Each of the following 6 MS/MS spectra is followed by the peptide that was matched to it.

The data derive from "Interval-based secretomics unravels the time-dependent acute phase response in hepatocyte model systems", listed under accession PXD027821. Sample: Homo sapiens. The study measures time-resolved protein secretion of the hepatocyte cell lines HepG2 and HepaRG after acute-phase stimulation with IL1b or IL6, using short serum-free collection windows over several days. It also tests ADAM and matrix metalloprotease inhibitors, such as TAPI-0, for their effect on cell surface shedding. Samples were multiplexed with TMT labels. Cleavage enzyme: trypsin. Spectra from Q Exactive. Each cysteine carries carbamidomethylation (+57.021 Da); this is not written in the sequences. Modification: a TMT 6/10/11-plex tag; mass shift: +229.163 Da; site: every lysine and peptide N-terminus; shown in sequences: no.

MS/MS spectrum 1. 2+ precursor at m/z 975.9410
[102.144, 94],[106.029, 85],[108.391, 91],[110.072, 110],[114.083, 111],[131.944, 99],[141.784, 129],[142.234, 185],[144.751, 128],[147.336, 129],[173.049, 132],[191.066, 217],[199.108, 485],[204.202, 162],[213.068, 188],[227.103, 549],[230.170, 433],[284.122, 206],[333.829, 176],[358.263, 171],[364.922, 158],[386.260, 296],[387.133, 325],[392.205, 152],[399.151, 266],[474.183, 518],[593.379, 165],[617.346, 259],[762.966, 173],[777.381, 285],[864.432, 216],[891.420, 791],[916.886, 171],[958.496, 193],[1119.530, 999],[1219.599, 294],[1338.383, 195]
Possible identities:
* GVSGSCNIDVVCPEGDG (prob. 90%)
Explained intensity: 51%
Neutral mass: 1949.867 Da
Residues whose order the peaks leave open: G1-V2, S3-S5, I8-D9, V10-C12, P13-G15, D16-G17
Matched peaks:
191.066  y2
230.170  tag ion
284.122  int(PEG)
358.263  a2
386.260  b2
387.133  int(CPE)
399.151  int(PEGD)
474.183  y5
617.346  b5
777.381  b6
891.420  b7
1119.530  b9

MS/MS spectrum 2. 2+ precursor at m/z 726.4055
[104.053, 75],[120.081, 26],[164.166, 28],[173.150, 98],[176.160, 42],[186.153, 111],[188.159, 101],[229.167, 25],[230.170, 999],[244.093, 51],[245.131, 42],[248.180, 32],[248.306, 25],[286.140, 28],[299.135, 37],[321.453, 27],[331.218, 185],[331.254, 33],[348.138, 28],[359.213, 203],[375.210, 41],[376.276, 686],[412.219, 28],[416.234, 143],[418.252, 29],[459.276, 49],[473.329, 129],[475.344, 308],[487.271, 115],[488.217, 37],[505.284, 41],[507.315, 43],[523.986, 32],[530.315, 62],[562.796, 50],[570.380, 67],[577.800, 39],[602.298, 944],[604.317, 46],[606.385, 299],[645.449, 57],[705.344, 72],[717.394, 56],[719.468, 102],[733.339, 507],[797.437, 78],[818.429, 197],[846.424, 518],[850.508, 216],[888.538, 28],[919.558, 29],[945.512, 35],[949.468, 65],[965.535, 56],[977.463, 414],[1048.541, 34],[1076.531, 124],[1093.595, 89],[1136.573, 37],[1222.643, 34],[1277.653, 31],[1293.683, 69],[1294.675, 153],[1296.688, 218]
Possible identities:
* EGADMLMVK (prob. 99%)
Explained intensity: 76%
Neutral mass: 1450.796 Da
Residues whose order the peaks leave open: none
Matched peaks:
104.053  Imm-M
230.170  tag ion
244.093  int(GAD)
245.131  int(ML)
331.218  a1
359.213  b1
376.276  y1
416.234  b2
459.276  a3
475.344  y2
487.271  b3
602.298  b4
606.385  y3
705.344  a5
717.394  parent-H2O²⁺
719.468  y4
733.339  b5
818.429  a6
846.424  b6
850.508  y5
949.468  a7
965.535  y6
977.463  b7
1048.541  a8
1076.531  b8
1093.595  y8

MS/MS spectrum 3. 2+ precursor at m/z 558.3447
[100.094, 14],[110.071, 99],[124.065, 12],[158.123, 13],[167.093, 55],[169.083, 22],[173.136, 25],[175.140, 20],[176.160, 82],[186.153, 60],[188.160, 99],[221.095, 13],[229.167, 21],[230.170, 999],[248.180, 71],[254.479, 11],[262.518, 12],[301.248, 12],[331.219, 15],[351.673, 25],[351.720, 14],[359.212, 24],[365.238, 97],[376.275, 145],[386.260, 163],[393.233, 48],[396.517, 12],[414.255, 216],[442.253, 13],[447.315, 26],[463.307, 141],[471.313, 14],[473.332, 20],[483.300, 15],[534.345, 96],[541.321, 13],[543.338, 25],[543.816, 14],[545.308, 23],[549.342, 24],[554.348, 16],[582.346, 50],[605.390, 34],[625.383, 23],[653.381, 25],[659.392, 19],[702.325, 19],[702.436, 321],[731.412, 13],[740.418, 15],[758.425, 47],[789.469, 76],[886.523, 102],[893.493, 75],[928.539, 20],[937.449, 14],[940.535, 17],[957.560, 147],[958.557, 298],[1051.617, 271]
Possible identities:
* PSPAASK (prob. 99%)
Explained intensity: 53%
Neutral mass: 1114.675 Da
Residues whose order the peaks leave open: none
Matched peaks:
230.170  tag ion
351.720  y5²⁺
376.275  y1
386.260  a2
414.255  b2
463.307  y2
534.345  y3
549.342  parent-H2O²⁺
554.348  a4
582.346  b4
605.390  y4
625.383  a5
653.381  b5
702.436  y5
740.418  b6
789.469  y6

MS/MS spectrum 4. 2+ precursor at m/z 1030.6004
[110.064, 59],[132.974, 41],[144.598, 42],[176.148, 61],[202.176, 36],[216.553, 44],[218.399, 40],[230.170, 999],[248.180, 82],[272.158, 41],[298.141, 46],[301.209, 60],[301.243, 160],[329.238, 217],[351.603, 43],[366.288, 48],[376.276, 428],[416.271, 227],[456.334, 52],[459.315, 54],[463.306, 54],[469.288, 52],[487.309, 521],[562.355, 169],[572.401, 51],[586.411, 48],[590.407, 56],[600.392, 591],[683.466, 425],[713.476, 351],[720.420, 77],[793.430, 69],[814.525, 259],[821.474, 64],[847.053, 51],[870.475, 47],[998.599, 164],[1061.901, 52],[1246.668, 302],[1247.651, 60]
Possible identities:
* VSALLTPAEQTGTWK (prob. 90%)
Explained intensity: 72%
Neutral mass: 2059.186 Da
Residues whose order the peaks leave open: P7-Q10, G12-T13
Matched peaks:
230.170  tag ion
298.141  int(PAE)
301.243  a1
329.238  b1
376.276  y1
416.271  b2
459.315  a3
487.309  b3
562.355  y2
572.401  a4
600.392  b4
713.476  b5
720.420  y4
814.525  b6
821.474  y5
1246.668  y9

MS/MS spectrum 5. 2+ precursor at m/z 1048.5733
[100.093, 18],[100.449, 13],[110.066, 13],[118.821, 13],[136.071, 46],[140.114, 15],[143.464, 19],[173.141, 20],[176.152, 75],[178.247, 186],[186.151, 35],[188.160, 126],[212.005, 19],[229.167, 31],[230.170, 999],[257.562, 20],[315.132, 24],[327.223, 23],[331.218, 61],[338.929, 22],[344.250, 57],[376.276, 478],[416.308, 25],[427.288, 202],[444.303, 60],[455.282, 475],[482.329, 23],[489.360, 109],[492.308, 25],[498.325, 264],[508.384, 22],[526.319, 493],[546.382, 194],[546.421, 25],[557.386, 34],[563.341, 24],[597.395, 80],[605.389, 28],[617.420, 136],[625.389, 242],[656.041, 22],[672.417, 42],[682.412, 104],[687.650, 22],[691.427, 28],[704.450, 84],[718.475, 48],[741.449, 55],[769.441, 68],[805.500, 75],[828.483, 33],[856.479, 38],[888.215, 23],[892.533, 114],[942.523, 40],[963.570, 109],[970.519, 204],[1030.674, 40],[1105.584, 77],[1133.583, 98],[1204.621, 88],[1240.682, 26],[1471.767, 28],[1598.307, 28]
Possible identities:
* PQAVGSSNYASTSAGLK (prob. 99%)
Explained intensity: 79%
Neutral mass: 2095.132 Da
Residues whose order the peaks leave open: none
Matched peaks:
230.170  tag ion
327.223  b1
376.276  y1
427.288  a2
455.282  b2
489.360  y2
498.325  a3
526.319  b3
546.382  y3
597.395  a4
617.420  y4
625.389  b4
682.412  b5
704.450  y5
741.449  a6
769.441  b6
805.500  y6
828.483  a7
856.479  b7
892.533  y7
942.523  a8
963.570  y8
970.519  b8
1105.584  a9
1133.583  b9
1204.621  b10
1240.682  y10
1471.767  y13

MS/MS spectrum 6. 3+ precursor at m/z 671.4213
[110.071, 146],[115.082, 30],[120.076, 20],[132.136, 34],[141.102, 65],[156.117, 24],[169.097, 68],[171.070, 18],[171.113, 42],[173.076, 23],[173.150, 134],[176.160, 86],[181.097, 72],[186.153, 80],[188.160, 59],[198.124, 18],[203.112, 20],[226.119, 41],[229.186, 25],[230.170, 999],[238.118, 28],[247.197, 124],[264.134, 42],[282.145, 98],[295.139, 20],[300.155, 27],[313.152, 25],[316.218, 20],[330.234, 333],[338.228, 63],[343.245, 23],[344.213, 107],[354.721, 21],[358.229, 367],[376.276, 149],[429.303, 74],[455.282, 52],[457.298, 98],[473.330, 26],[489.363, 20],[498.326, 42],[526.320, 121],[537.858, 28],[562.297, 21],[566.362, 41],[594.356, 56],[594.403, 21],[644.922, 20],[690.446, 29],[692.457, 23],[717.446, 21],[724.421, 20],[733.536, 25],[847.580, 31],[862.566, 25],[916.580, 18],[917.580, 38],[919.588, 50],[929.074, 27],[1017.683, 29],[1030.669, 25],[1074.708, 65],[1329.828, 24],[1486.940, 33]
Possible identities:
* QPAPTTIGGLNKK (prob. 99%)
Explained intensity: 54%
Neutral mass: 2011.242 Da
Residues whose order the peaks leave open: P4-T5, G9-L10
Matched peaks:
230.170  tag ion
282.145  int(PTT-H2O)
300.155  int(PTT)
330.234  a1
358.229  b1
376.276  y1
455.282  b2
498.326  a3
526.320  b3
537.858  y6²⁺
594.403  y7²⁺
644.922  y8²⁺
724.421  b5
733.536  y2
847.580  y3
1017.683  y5
1074.708  y6
1486.940  y10